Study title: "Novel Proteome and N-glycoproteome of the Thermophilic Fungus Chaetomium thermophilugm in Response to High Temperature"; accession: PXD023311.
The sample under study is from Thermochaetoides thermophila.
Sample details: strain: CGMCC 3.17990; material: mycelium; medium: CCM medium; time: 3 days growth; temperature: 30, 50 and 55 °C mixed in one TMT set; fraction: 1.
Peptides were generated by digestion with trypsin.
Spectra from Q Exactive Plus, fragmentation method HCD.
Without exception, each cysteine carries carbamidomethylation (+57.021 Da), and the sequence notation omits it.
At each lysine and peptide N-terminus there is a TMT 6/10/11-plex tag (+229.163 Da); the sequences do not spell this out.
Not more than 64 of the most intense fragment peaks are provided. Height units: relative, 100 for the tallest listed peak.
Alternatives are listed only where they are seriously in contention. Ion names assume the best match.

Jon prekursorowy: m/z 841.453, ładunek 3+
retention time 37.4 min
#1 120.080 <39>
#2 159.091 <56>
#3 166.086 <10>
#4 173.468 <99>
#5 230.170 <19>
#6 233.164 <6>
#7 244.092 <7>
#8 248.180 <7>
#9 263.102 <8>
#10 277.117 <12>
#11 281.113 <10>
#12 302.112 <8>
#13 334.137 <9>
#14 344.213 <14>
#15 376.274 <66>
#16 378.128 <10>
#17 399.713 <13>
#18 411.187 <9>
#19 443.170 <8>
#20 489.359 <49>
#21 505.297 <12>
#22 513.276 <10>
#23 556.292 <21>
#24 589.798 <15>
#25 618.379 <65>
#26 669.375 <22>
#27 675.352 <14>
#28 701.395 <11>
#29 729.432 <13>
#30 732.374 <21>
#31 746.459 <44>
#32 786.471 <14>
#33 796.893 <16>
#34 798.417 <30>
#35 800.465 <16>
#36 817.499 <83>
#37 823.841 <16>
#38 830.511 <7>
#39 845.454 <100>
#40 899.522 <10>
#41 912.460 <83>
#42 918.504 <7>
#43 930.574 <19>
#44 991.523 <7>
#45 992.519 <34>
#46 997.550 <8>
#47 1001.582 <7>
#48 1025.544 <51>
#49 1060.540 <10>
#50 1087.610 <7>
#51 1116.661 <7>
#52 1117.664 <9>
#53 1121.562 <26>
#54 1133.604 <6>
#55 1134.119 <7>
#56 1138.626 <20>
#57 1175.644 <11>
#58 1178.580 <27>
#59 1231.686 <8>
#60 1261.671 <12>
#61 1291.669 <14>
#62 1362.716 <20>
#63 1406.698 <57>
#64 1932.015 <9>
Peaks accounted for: 376.274 y1 | 489.359 y2 | 746.459 y4 | 817.499 y5 | 930.574 y6 | 1116.661 y7 | 1231.686 y8 | 701.395 y10²⁺ | 675.352 b5 | 732.374 b6 | 845.454 b7 | 992.519 b8 | 1121.562 b9 | 1178.580 b10 | 1291.669 b11 | 1406.698 b12 | 729.432 y4-NH3 | 800.465 y5-NH3 | 1261.671 precursor²⁺ | 277.117 int(FE) | 302.112 int(DW) | 334.137 int(FEG) | 120.080 imm. F | 159.091 imm. W | 230.170 intact tag | 1117.664 y7 M+1
Proposed sequence: ATTGDGLFEGLDWLAQEIK (confidence 99%)
Modifications: only the fixed ones
Molecular formula: C109[13C]8H182N24[15N]2O35
Bonds covered: 13 of 18
From protein: ADP-ribosylation factor (CTHT_0058060, G0SCQ5)
Residues: 163-181
Species: Chaetomium thermophilum